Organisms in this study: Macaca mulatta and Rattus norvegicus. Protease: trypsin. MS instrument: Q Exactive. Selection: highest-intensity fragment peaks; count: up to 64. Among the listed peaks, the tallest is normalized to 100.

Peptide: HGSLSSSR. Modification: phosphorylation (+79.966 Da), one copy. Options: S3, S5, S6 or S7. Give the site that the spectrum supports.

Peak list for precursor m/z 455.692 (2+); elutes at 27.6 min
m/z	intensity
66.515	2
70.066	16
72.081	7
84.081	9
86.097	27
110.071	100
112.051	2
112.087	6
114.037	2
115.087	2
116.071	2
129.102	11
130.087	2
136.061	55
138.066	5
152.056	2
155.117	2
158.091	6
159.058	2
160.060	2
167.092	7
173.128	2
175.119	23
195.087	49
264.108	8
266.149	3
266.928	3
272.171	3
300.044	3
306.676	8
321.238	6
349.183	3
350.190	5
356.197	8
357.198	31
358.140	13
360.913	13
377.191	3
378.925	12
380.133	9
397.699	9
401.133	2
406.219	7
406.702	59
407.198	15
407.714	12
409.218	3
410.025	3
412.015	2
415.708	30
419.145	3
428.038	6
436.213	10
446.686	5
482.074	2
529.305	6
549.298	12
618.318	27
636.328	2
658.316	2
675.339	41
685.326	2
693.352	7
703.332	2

Modification at S3 explains y(4) at 436.213 and y(5) at 549.298; modification at S5 does not. Localization to S3 is in line with y(3) at 349.183, y(4) at 436.213 and y(5) at 549.298; localization to S6 is not. There is a fit between y(3) at 349.183, y(4) at 436.213 and y(5) at 549.298 and S3, and none between y(3) at 349.183, y(4) at 436.213 and y(5) at 549.298 and S7. Answer: S3 (HGS(+79.97)LSSSR).

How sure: very high, 99%
Peak labels: [(175.12, "y(1)"), (349.18, "y(3)"), (436.21, "y(4)"), (549.30, "y(5)"), (195.09, "b(2)"), (158.09, "y(1)-NH3"), (266.15, "y(5)-H2O 2+"), (618.32, "y(6)-H3PO4"), (675.34, "y(7)-H3PO4"), (264.11, "b(3)-H3PO4"), (377.19, "b(4)-H3PO4"), (167.09, "a(2)"), (406.70, "parent-H3PO4 2+"), (446.69, "parent-H2O 2+"), (86.10, "imm. L/I"), (110.07, "imm. H"), (112.09, "imm. R-NH3")]